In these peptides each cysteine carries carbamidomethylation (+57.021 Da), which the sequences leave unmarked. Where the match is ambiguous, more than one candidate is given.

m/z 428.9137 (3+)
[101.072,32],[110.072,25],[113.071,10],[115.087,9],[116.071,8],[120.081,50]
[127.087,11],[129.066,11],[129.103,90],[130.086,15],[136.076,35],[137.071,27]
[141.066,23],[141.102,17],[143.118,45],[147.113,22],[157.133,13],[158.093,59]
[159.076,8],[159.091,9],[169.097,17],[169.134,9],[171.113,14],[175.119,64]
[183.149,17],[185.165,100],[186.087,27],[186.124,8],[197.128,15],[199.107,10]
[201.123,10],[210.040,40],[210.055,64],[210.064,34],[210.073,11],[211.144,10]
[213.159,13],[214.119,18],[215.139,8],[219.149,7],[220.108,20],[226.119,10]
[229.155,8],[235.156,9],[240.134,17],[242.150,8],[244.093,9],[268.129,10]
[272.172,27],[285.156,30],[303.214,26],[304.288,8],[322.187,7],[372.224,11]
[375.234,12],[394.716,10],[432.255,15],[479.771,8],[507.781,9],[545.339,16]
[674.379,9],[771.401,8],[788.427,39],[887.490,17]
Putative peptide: LVNAVNEIEKR
ID confidence: confident
Mods: none
Chemical formula: C55H97N17O18
Calculated mass: 1283.7197 Da
Error: -0.4 ppm
Intensity explained: 31%
Bonds covered: 9 of 10
Stretches of unproven order: L1-V2
Explained peaks:
[101.072,32] [unknown],[110.072,25] [unknown],[113.071,10] [unknown],[115.087,9] [unknown],[116.071,8] [unknown],[120.081,50] [unknown]
[127.087,11] [unknown],[129.066,11] [unknown],[129.103,90] [unknown],[130.086,15] [unknown],[136.076,35] [unknown],[137.071,27] [unknown]
[141.066,23] [unknown],[141.102,17] [unknown],[143.118,45] [unknown],[147.113,22] [unknown],[157.133,13] [unknown],[158.093,59] [y1-NH3]
[159.076,8] [unknown],[159.091,9] [unknown],[169.097,17] [unknown],[169.134,9] [unknown],[171.113,14] [unknown],[175.119,64] [y1]
[183.149,17] [unknown],[185.165,100] [a2],[186.087,27] [unknown],[186.124,8] [unknown],[197.128,15] [unknown],[199.107,10] [unknown]
[201.123,10] [unknown],[210.040,40] [unknown],[210.055,64] [unknown],[210.064,34] [unknown],[210.073,11] [unknown],[211.144,10] [unknown]
[213.159,13] [b2],[214.119,18] [unknown],[215.139,8] [unknown],[219.149,7] [unknown],[220.108,20] [unknown],[226.119,10] [unknown]
[229.155,8] [unknown],[235.156,9] [unknown],[240.134,17] [unknown],[242.150,8] [unknown],[244.093,9] [unknown],[268.129,10] [unknown]
[272.172,27] [unknown],[285.156,30] [internal-VNA],[303.214,26] [y2],[304.288,8] [unknown],[322.187,7] [unknown],[372.224,11] [unknown]
[375.234,12] [unknown],[394.716,10] [y6++],[432.255,15] [y3],[479.771,8] [y8++],[507.781,9] [unknown],[545.339,16] [y4]
[674.379,9] [y5],[771.401,8] [y6-NH3],[788.427,39] [y6],[887.490,17] [y7]

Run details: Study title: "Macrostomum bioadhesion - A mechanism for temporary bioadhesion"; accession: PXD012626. This one is from Macrostomum lignano. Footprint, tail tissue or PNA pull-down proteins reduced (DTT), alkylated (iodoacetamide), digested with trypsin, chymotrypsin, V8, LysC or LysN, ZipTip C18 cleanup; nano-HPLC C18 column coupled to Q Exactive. Experimental condition: strain: DV1. The protein sample was treated with trypsin for digestion. Acquired on Q Exactive with HCD.